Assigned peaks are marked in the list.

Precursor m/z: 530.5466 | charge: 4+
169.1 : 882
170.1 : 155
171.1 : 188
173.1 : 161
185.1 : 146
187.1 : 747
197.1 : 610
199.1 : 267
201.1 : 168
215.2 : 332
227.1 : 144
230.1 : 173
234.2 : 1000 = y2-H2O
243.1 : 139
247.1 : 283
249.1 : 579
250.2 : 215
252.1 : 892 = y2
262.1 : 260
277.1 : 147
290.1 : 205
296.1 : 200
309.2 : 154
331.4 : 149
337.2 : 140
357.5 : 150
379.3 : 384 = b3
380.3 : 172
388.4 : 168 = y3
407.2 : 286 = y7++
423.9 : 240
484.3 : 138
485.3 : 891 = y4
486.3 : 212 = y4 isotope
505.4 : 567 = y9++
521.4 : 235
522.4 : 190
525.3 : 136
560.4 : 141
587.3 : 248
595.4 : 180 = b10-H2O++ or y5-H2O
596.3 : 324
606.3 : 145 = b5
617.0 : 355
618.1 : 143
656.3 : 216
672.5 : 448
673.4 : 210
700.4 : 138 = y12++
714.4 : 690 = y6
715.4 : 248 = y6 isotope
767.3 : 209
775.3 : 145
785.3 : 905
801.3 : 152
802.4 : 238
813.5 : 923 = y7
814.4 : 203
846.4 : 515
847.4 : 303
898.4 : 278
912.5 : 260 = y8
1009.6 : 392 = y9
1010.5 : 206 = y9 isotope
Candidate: IK(+8)ELNNTC(cam)EPVVTQPK(+8)PK(+8)
Certainty: confident
PTMs: a heavy SILAC label on K2, carbamidomethylation on C8, a heavy SILAC label on K16 and a heavy SILAC label on K18 | Elemental formula: C73[13C]18H155N19[15N]6O29S | Precursor mass error: +0.2 ppm | Species: Homo sapiens | Measured neutral mass: 2118.157 Da | Residues the ladder does not order: I1-E3, L4-N5, T7-E9, T13-Q14, P17-K18

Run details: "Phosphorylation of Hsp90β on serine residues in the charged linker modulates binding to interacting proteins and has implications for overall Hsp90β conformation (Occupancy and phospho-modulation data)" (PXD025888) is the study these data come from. The sample was obtained from Homo sapiens. The instrument in this experiment was Orbitrap Fusion. MS2 resolution: low (0.5 m/z tolerance).